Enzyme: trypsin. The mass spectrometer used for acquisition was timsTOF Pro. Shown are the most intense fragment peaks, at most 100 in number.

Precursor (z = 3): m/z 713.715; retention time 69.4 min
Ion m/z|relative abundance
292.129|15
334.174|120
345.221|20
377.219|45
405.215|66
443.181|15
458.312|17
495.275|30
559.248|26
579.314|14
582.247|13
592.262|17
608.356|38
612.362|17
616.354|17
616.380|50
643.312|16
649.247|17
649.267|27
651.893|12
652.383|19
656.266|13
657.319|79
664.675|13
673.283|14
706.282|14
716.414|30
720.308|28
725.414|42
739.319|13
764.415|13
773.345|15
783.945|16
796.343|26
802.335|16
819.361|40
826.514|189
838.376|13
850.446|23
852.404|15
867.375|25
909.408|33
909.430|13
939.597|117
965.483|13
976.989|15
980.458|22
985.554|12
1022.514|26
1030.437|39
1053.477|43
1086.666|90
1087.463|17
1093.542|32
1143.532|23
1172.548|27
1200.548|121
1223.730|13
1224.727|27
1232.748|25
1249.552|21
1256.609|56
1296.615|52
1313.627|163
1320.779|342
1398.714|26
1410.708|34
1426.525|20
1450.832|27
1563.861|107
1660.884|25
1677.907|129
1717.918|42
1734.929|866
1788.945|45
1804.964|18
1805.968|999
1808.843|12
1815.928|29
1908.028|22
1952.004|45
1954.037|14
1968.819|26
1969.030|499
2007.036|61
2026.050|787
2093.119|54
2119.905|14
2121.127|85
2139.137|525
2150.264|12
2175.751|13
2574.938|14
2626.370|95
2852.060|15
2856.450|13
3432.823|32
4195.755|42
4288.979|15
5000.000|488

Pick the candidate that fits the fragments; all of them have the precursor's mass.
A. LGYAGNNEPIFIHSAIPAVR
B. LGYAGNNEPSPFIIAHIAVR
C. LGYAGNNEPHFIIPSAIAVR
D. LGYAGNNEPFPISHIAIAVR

Choice C (LGYAGNNEPHFIIPSAIAVR). Matched ions (b and y): 14 for A, 15 for B, 23 for C and 15 for D.

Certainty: very high
Peaks accounted for: y17 1805.968; y16 1734.929; y19 2026.050; p 2139.137; y18 1969.030; y12 1320.779; y8 826.514; b12 1313.627; y15 1677.907; b11 1200.548; b3 334.174; y9 939.597; y14 1563.861; y10 1086.666; b12(2+) 657.319; b4 405.215; b12-NH3 1296.615; y6 616.380; y18-NH3 1952.004; a4 377.219; y17-NH3 1788.945; b10 1053.477; y16-NH3 1717.918; y13(2+) 725.414; b8 819.361; internal PHFII 608.356; internal PHFI 495.275; y13-H2O(2+) 716.414; a11 1172.548; b6-NH3 559.248; y15-NH3 1660.884; y3 345.221; y12-NH3(2+) 652.383; y4 458.312; y11(2+) 612.362; b11-NH3(2+) 592.262; b8-NH3 802.335; internal GYA 292.129; y11 1223.730; y12-H2O(2+) 651.893